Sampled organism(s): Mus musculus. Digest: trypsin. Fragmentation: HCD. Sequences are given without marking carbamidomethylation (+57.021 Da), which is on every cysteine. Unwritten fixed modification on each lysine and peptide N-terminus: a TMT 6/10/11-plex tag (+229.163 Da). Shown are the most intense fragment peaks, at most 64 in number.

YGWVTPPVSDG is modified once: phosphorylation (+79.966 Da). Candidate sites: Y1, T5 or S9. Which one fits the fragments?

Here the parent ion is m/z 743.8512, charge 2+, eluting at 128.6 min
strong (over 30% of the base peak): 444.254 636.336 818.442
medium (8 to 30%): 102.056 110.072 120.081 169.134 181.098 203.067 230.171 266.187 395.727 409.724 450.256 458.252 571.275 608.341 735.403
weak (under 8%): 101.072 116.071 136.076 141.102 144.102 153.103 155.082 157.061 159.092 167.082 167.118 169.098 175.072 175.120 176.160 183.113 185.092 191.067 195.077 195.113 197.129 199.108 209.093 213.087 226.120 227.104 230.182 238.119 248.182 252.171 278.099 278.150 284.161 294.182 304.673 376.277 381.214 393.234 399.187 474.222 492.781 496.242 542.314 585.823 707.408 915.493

Modified at T5: YGWVT(+79.97)PPVSDG. The observation of b2 at 450.256, b3 at 636.336 and b4 at 735.403 is consistent with T5 and inconsistent with Y1. A fit to y3 at 278.099, y5 at 474.222 and y6 at 571.275 is obtained with T5 and not with S9.

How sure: confident, 99%
Assignments: 136.076 [immonium Y], 159.092 [immonium W], 191.067 [y2], 230.171 [intact tag], 278.099 [y3], 284.161 [internal-PVS], 294.182 [internal-PPV], 381.214 [internal-PPVS], 393.234 [b1], 399.187 [internal-PVSD], 450.256 [b2], 474.222 [y5], 496.242 [internal-PPVSD], 571.275 [y6], 608.341 [a3], 636.336 [b3], 707.408 [a4], 735.403 [b4], 818.442 [b5-H3PO4], 915.493 [b6-H3PO4]